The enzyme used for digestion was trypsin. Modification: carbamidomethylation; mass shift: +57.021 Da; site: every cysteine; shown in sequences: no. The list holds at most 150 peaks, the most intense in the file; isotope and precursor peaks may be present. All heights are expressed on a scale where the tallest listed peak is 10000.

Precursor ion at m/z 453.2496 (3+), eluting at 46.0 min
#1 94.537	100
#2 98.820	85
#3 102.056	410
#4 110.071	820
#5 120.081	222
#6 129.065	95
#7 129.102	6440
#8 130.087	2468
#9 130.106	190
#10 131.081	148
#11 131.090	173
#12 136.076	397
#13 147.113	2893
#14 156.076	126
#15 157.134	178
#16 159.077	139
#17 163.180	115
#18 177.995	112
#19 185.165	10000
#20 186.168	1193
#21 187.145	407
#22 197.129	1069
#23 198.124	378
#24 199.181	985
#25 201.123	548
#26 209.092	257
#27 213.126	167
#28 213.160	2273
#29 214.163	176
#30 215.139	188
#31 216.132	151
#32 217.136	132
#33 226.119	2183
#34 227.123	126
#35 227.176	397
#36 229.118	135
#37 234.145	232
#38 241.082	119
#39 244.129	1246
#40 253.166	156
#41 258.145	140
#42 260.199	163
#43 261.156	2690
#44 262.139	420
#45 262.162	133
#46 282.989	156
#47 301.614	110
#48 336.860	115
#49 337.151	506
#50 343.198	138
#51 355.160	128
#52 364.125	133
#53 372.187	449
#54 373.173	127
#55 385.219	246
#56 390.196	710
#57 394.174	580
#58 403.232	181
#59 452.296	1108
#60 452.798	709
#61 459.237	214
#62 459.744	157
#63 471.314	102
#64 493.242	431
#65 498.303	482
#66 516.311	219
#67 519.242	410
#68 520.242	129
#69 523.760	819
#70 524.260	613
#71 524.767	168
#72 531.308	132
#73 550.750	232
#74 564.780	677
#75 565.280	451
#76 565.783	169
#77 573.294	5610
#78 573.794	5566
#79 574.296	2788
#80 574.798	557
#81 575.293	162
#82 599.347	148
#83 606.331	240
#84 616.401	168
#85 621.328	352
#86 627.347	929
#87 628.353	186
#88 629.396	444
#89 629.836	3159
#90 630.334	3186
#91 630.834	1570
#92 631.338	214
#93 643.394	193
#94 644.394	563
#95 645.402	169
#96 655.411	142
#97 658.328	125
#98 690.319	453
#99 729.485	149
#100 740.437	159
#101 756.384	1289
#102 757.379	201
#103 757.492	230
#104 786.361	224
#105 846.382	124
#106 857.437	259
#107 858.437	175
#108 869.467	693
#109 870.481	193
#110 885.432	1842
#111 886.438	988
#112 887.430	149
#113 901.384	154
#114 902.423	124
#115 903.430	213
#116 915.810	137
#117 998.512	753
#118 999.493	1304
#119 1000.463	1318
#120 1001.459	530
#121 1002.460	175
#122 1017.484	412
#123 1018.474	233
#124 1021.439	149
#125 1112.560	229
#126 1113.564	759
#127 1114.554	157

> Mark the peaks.
| m/z | ion |
|---|---|
| 147.113 | y(1) +K |
| 261.156 | y(2) +N |
| 131.081 | y(2)^2 |
| 390.196 | y(3) +E |
| 519.242 | y(4) +E |
| 459.237 | y(7)^2 +RLE |
| 523.760 | y(8)^2 +E |
| 573.294 | y(9)^2 +V |
| 629.836 | y(10)^2 +L |
| 213.160 | b(2) +VL |
| 129.102 | y(1)-H2O |
| 130.087 | y(1)-NH3 |
| 244.129 | y(2)-NH3 |
| 372.187 | y(3)-H2O |
| 373.173 | y(3)-NH3 |
| 564.780 | y(9)-NH3^2 |
| 621.328 | y(10)-NH3^2 |
| 185.165 | a(2) |
| 201.123 | internal VE-CO |
| 229.118 | internal VE |
| 385.219 | internal VER |
| 498.303 | internal LVER |
| 102.056 | immonium E |
| 130.106 | y(1)-H2O isotope |
| 131.090 | y(1)-NH3 isotope |
| 186.168 | a(2) isotope |
| 214.163 | b(2) isotope |
| 459.744 | y(7)^2 isotope |
| 520.242 | y(4) isotope |
| 524.260 | y(8)^2 isotope |
| 565.280 | y(9)-NH3^2 isotope |
| 565.783 | y(9)-NH3^2 2nd isotope |
| 573.794 | y(9)^2 isotope |
| 574.296 | y(9)^2 2nd isotope |
| 574.798 | y(9)^2 3rd isotope |
| 630.334 | y(10)^2 isotope |
| 630.834 | y(10)^2 2nd isotope |
| 631.338 | y(10)^2 3rd isotope |

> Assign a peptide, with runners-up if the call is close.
{"VLVERLEEENK": "confident"}

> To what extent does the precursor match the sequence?
Error +1.5 ppm vs. calculated m/z 453.2489.

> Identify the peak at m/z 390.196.
m/z 390.196 is identified as y(3), representing the last 3 residues (ENK), charge 1+.

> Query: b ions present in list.
b2.